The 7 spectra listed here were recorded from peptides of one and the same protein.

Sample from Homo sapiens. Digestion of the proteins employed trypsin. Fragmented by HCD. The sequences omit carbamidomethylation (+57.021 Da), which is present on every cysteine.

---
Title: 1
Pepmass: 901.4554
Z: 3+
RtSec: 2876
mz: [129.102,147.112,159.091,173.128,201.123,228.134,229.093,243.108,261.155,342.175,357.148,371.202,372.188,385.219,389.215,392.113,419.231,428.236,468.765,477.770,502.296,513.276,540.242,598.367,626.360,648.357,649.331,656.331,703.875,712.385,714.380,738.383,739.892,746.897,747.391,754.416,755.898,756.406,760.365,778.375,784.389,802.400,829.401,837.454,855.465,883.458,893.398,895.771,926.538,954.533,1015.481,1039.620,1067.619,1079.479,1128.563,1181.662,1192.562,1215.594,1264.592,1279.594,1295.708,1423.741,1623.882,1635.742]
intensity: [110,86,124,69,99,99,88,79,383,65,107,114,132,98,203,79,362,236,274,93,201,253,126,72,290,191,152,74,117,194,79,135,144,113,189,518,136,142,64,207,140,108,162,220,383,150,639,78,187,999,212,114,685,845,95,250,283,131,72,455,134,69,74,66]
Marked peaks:
y1-H2O: 129.102
y1: 147.112
Imm-W: 159.091
internal-TV-CO: 173.128
internal-TV: 201.123
internal-VQ: 228.134
internal-NN: 229.093
internal-NQ: 243.108
y2: 261.155
internal-INN: 342.175
internal-NNQ: 357.148
y3-H2O: 371.202
y3-NH3: 372.188
b3: 385.219
y3: 389.215
internal-DEM[+15.9949]: 392.113
b7-H2O^2: 419.231
b7^2: 428.236
b8-H2O^2: 468.765
b8^2: 477.770
y4: 502.296
b4: 513.276
y8^2: 540.242
a5: 598.367
b5: 626.360
b11^2: 648.357
y5: 649.331
b12-NH3^2: 703.875
b12^2: 712.385
y6-CH4SO: 714.380
b13-H2O^2: 746.897
b13-NH3^2: 747.391
b6: 754.416
b13^2: 755.898
y6-H2O: 760.365
y6: 778.375
y7-CH4SO: 829.401
b7-H2O: 837.454
b7: 855.465
y7: 893.398
precursor-NH3^3: 895.771
a8: 926.538
b8: 954.533
y8-CH4SO: 1015.481
a9: 1039.620
b9: 1067.619
y8: 1079.479
y9-CH4SO: 1128.563
b10: 1181.662
y9: 1192.562
y10-CH4SO: 1215.594
y10: 1279.594
b11: 1295.708
b14: 1623.882
y13: 1635.742
Candidate peptides:
1. REVQLQTVINNQSLWDEM[+15.9949]LQNK [very strong, 99%]

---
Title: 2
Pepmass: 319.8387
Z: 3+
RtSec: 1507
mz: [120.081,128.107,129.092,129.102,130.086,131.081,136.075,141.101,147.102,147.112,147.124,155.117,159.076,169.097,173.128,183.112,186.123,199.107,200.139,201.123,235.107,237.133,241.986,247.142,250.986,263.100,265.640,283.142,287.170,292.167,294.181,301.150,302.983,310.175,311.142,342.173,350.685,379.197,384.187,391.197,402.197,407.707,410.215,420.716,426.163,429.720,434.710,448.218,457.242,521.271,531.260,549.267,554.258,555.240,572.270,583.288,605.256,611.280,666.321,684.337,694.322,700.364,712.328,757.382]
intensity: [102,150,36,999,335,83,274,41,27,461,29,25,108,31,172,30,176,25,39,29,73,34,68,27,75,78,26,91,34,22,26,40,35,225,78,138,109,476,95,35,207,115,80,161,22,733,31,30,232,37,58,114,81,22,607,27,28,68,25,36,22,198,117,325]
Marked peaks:
Imm-F: 120.081
y1-H2O: 129.102
y1-NH3: 130.086
internal-TG-CO: 131.081
Imm-Y: 136.075
y1: 147.112
internal-TG: 159.076
a2: 173.128
b2-H2O: 183.112
internal-GK: 186.123
b2: 201.123
internal-DF-CO: 235.107
internal-DF: 263.100
internal-TGK: 287.170
y2-H2O: 292.167
internal-GKD: 301.150
y2: 310.175
y5-NH3^2: 342.173
y5^2: 350.685
y6^2: 379.197
internal-KDF: 391.197
internal-TGKD: 402.197
y7-H2O^2: 420.716
internal-DFY: 426.163
y7^2: 429.720
internal-GKDF: 448.218
y3: 457.242
y4-H2O: 554.258
y4-NH3: 555.240
y4: 572.270
y5: 700.364
y6: 757.382
Candidate peptides:
1. VTGKDFYK [very strong, 99%]

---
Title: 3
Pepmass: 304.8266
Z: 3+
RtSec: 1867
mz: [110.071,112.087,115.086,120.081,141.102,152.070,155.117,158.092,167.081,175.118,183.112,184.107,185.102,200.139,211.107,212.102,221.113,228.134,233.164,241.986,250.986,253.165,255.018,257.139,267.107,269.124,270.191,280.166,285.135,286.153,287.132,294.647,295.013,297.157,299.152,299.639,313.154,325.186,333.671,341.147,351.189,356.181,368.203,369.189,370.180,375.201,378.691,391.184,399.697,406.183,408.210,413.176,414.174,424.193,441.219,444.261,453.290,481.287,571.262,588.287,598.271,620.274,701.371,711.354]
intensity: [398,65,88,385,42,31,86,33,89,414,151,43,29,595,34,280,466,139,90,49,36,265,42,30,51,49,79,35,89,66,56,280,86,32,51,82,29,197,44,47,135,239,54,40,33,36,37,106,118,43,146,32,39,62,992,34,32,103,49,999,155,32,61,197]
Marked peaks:
Imm-H: 110.071
Imm-R-NH3: 112.087
Imm-F: 120.081
y1-NH3: 158.092
y1: 175.118
a2: 184.107
internal-NL-CO: 200.139
b2: 212.102
y3^2: 221.113
internal-NL: 228.134
internal-FH-CO: 257.139
internal-HE: 267.107
internal-FH: 285.135
y2-H2O: 286.153
y2-NH3: 287.132
y4^2: 294.647
precursor-NH3^3: 299.152
b3: 325.186
y5^2: 351.189
internal-NLF: 375.201
y6-NH3^2: 399.697
y6^2: 408.210
internal-FHE: 414.174
y3-NH3: 424.193
y3: 441.219
y4-NH3: 571.262
y4: 588.287
y5: 701.371
Candidate peptides:
1. PNLFHER [very strong, 99%]

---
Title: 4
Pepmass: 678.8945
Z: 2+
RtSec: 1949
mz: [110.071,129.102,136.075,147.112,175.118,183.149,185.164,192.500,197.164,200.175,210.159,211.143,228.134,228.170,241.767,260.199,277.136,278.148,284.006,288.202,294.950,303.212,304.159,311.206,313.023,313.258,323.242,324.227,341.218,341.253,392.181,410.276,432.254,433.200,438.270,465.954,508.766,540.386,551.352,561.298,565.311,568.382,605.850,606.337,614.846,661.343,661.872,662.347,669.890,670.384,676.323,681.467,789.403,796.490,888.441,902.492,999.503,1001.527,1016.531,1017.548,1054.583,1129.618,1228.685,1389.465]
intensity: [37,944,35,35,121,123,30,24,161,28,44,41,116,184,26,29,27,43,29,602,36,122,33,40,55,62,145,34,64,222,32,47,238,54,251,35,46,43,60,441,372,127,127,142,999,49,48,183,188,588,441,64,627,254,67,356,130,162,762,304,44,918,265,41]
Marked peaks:
y1-H2O: 129.102
y1: 147.112
a2: 200.175
b2-H2O: 210.159
b2-NH3: 211.143
internal-IN: 228.134
b2: 228.170
y2: 303.212
a3: 313.258
b3-H2O: 323.242
b3-NH3: 324.227
internal-INL: 341.218
b3: 341.253
y3: 432.254
b4-NH3: 438.270
y8^2: 508.766
a5: 540.386
b5-NH3: 551.352
y4: 561.298
y9^2: 565.311
b5: 568.382
y10-NH3^2: 606.337
y10^2: 614.846
precursor-H2O^2: 669.890
precursor-NH3^2: 670.384
y5: 676.323
b6: 681.467
y6: 789.403
b7: 796.490
y7: 902.492
y8-NH3: 999.503
y8: 1016.531
b9: 1054.583
y9: 1129.618
y10: 1228.685
Candidate peptides:
1. KVINLIDEERK [very strong, 99%]

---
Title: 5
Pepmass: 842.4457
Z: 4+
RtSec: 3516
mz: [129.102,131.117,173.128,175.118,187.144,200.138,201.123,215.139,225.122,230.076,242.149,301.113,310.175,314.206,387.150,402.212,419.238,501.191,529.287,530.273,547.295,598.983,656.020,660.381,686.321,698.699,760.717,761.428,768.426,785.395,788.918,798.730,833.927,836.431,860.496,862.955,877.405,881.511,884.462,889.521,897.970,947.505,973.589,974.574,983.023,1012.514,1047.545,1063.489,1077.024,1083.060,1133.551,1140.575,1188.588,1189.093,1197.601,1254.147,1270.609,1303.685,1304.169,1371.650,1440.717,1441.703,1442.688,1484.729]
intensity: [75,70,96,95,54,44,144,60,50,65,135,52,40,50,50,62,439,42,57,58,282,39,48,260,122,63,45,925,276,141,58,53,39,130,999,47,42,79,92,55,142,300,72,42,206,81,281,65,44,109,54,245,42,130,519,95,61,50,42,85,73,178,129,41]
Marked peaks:
internal-VT-CO: 173.128
y1: 175.118
internal-TL-CO: 187.144
internal-VT: 201.123
internal-TL: 215.139
internal-DN: 230.076
internal-LQ: 242.149
internal-ADN: 301.113
internal-IVT: 314.206
internal-AEAD: 387.150
y3-NH3: 402.212
y3: 419.238
y4-H2O: 529.287
y4-NH3: 530.273
y4: 547.295
b15^3: 598.983
y5: 660.381
b18^3: 698.699
b20^3: 760.717
y6: 761.428
b13^2: 788.918
b21^3: 798.730
b22^3: 836.431
y7: 860.496
b15^2: 897.970
b16^2: 947.505
y8: 973.589
b17^2: 983.023
b18^2: 1047.545
b19^2: 1083.060
b20^2: 1140.575
b21-H2O^2: 1188.588
b21-NH3^2: 1189.093
b21^2: 1197.601
b22^2: 1254.147
b23^2: 1303.685
Candidate peptides:
1. KLKNELNEDEILHFAVAEADNIVTLQPFR [very strong, 99%]

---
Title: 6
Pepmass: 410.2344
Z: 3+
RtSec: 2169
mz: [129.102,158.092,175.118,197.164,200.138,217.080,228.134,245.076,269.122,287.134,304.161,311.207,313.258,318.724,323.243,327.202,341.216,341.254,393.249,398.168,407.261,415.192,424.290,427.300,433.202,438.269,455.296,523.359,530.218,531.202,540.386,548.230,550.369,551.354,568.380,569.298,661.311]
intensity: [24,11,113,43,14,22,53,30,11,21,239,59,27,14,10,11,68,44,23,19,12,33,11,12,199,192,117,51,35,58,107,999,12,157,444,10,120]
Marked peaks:
y1-NH3: 158.092
y1: 175.118
internal-IN-CO: 200.138
internal-DE-CO: 217.080
internal-IN: 228.134
internal-DE: 245.076
y2-NH3: 287.134
y2: 304.161
a3: 313.258
b3-H2O: 323.243
internal-VIN: 327.202
internal-INL: 341.216
b3: 341.254
y3-H2O: 415.192
a4: 427.300
y3: 433.202
b4-NH3: 438.269
b4: 455.296
y4-H2O: 530.218
y4-NH3: 531.202
a5: 540.386
y4: 548.230
b5-H2O: 550.369
b5-NH3: 551.354
b5: 568.380
y5: 661.311
Candidate peptides:
1. KVINLIDEER [very strong, 99%]

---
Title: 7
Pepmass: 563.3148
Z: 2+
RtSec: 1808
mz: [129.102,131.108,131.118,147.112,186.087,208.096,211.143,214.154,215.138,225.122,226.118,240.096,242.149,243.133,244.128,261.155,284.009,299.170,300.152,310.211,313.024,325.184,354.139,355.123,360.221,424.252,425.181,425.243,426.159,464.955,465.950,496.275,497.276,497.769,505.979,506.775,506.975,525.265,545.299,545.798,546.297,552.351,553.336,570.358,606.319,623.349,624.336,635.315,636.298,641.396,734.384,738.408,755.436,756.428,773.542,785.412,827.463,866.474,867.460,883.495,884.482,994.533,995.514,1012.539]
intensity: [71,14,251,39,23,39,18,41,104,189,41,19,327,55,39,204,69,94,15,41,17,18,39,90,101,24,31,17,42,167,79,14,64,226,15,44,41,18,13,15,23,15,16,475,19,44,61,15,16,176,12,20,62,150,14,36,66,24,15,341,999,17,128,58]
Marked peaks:
y1-H2O: 129.102
y1: 147.112
internal-QG: 186.087
internal-PL: 211.143
a2: 214.154
b2-NH3: 225.122
b2: 242.149
y2-NH3: 244.128
y2: 261.155
b3: 299.170
internal-PLV: 310.211
y3: 360.221
internal-PLVN: 424.252
y10^2: 506.775
y5-NH3: 553.336
y5: 570.358
b7-H2O: 635.315
b7-NH3: 636.298
y6: 641.396
y7: 756.428
y8: 827.463
y9-NH3: 867.460
y9: 884.482
y10-NH3: 995.514
y10: 1012.539
Candidate peptides:
1. IQGAN[+0.9840]APLVNK [very strong, 99%]

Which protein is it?
Thioredoxin domain-containing protein 3 (NME8, Q8N427).

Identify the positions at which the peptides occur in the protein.
REVQLQTVINNQSLWDEMLQNK (6-27), KLKNELNEDEILHFAVAEADNIVTLQPFR (51-79), IQGANAPLVNK (98-108), KVINLIDEER (109-118), KVINLIDEERK (109-119), PNLFHER (324-330), VTGKDFYK (500-507).

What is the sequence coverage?
88 of 588 residues; coverage 15%.